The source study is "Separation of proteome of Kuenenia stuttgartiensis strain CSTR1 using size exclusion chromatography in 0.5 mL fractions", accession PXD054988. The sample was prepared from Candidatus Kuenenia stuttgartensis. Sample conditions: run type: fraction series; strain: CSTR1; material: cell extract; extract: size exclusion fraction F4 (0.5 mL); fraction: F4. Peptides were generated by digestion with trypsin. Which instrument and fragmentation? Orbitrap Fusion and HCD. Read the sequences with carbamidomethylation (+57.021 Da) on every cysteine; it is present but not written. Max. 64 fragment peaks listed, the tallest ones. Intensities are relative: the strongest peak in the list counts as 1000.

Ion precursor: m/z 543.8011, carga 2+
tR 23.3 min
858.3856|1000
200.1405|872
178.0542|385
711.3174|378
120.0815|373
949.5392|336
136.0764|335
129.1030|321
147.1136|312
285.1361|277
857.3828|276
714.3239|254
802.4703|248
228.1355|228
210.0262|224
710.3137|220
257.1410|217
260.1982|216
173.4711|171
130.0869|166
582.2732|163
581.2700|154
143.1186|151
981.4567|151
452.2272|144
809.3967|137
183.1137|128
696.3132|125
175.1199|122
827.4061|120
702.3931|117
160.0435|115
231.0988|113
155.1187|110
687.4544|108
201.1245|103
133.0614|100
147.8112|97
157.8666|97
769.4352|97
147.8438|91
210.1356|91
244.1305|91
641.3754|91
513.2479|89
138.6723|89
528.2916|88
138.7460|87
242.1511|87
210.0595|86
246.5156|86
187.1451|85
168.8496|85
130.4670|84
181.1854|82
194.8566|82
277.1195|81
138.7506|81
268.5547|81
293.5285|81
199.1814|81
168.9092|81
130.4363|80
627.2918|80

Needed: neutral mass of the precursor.
Subtract 1.00728 from the m/z and multiply the result by 2: 1085.588 Da.

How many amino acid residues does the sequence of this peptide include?
The peptide is 9 residues long.

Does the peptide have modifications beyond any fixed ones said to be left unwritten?
Nope.

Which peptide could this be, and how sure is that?
#1 HFEVNSILK	confident, 99%

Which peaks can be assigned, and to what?
y1: 147.1136
y2: 260.1982
y7: 802.4703
y8: 949.5392
b2: 285.1361
b4: 513.2479
b5: 627.2918
b6: 714.3239
b7: 827.4061
y1-H2O: 129.1030
y1-NH3: 130.0869
b6-H2O: 696.3132
b7-H2O: 809.3967
a2: 257.1410
Imm-F: 120.0815

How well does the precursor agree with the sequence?
The expected m/z is 543.8007, making the error +0.6 ppm.

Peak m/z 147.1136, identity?
That's y1 at m/z 147.1136, in other words the last residue (K), charge 1+.

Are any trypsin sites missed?
Missed sites: 0.

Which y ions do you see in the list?
y1, y2, y7 and y8.